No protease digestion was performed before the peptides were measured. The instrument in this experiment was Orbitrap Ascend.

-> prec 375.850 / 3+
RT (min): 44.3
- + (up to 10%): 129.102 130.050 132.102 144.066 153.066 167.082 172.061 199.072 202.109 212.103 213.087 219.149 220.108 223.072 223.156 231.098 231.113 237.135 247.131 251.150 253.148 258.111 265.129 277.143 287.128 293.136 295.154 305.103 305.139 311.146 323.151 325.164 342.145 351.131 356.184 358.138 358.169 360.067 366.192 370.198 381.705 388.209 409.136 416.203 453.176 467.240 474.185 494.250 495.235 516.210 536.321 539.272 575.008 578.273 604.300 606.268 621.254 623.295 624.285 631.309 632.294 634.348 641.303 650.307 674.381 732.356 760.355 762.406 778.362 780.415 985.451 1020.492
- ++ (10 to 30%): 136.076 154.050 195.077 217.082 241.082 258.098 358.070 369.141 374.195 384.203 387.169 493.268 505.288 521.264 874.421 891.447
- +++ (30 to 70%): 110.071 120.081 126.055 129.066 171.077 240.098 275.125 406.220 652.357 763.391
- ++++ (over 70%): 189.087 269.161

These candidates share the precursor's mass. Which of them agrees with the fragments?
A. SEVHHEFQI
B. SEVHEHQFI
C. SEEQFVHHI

The answer is SEEQFVHHI, option C. b and y ions matched in the spectrum: 2 for A, 2 for B and 10 for C.

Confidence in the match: confident
Peaks accounted for:
ion	m/z
y2	269.161
a2	189.087
y3	406.220
Imm-F	120.081
Imm-H	110.071
internal HH	275.125
y5	652.357
y6-NH3	763.391
internal EQ-H2O	240.098
y4	505.288
y7-H2O	891.447
b2	217.082
internal FVH	384.203
internal VHH	374.195
internal FVHH	521.264
y2-H2O	251.150
internal HH-CO	247.131
internal VH	237.135
y3-H2O	388.209
internal EQ	258.111
y6	780.415
y1	132.102
y8-H2O	1020.492
b2-H2O	199.072
b4	474.185
y4++	253.148
b5	621.254